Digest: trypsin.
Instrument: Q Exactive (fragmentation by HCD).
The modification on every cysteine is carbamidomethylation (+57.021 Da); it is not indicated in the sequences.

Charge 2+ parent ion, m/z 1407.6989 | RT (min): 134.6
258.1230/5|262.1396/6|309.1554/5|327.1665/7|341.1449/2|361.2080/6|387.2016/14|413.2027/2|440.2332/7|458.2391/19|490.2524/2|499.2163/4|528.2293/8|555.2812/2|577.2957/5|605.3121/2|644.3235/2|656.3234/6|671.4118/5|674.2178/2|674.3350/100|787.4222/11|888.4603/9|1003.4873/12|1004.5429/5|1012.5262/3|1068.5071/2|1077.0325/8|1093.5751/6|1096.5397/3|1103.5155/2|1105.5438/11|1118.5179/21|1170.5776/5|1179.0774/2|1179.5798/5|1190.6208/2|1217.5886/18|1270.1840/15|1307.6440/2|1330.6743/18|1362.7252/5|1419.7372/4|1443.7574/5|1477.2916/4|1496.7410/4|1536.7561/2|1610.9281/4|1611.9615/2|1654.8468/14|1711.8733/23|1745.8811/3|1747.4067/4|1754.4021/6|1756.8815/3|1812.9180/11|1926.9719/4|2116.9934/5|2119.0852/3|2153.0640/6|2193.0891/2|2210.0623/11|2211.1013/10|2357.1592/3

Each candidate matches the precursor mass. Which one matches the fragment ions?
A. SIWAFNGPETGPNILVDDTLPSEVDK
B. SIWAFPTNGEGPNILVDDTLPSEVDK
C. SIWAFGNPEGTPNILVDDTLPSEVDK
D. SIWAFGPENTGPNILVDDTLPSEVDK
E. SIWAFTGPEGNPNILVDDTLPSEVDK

Answer D: SIWAFGPENTGPNILVDDTLPSEVDK. Number of matched b and y ions: 23 for A, 22 for B, 23 for C, 26 for D and 20 for E.

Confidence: 99%
Peak assignments: {"262.1396": "y2", "361.2080": "y3", "490.2524": "y4", "674.3350": "y6", "787.4222": "y7", "888.4603": "y8", "1003.4873": "y9", "1118.5179": "y10", "1217.5886": "y11", "1330.6743": "y12", "1443.7574": "y13", "1654.8468": "y15", "1711.8733": "y16", "1812.9180": "y17", "1926.9719": "y18", "2153.0640": "y20", "1077.0325": "y20++", "2210.0623": "y21", "1105.5438": "y21++", "2357.1592": "y22", "1179.0774": "y22++", "1307.6440": "y24++", "387.2016": "b3", "458.2391": "b4", "605.3121": "b5", "1103.5155": "b10", "656.3234": "y6-H2O", "1068.5071": "y20-NH3++", "1096.5397": "y21-H2O++", "1170.5776": "y22-NH3++", "440.2332": "b4-H2O", "644.3235": "b6-H2O", "258.1230": "internal WA", "341.1449": "internal PEN", "413.2027": "internal PSEV", "499.2163": "internal PENTG", "528.2293": "internal PSEVD", "1179.5798": "y22++ isotope"}